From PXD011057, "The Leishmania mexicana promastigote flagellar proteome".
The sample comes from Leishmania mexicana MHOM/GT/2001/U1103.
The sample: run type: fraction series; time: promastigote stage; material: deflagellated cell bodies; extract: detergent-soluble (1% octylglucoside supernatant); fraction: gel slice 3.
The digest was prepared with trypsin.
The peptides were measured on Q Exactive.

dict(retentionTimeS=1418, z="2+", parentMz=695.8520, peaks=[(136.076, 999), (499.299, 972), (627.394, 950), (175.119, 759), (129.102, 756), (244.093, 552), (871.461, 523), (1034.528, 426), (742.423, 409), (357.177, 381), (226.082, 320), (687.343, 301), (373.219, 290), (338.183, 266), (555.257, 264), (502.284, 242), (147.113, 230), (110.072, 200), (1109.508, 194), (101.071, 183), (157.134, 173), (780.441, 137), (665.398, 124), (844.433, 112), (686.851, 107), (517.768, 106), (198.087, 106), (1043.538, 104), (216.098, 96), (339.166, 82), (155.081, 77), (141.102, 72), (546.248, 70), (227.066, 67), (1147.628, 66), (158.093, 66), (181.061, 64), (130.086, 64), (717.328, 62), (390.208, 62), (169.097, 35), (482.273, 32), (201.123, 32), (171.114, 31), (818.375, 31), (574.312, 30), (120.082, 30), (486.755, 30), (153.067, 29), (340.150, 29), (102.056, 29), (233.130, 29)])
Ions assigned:
y1+ 175.119
y4+ 499.299
y5+ 627.394
y6+ 742.423
y7+ 871.461
y8+ 1034.528
y8++ 517.768
y9++ 574.312
b2+ 244.093
b3+ 357.177
y1-NH3+ 158.093
y4-NH3+ 482.273
b2-H2O+ 226.082
b2-NH3+ 227.066
b3-H2O+ 339.166
b3-NH3+ 340.150
a1+ 101.071
a2+ 216.098
p-H2O++ 686.851
p-NH3++ 687.343
imm E 102.056
imm Y 136.076
Suggested sequence: QDLYEDKPVQR - 0.99
PTMs: none
Elemental formula: C60H95N17O21
Calculated mass: 1389.6888 Da
Intensity explained: 65%
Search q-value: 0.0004
Residues the ladder does not order: Q1-D2, P8-Q10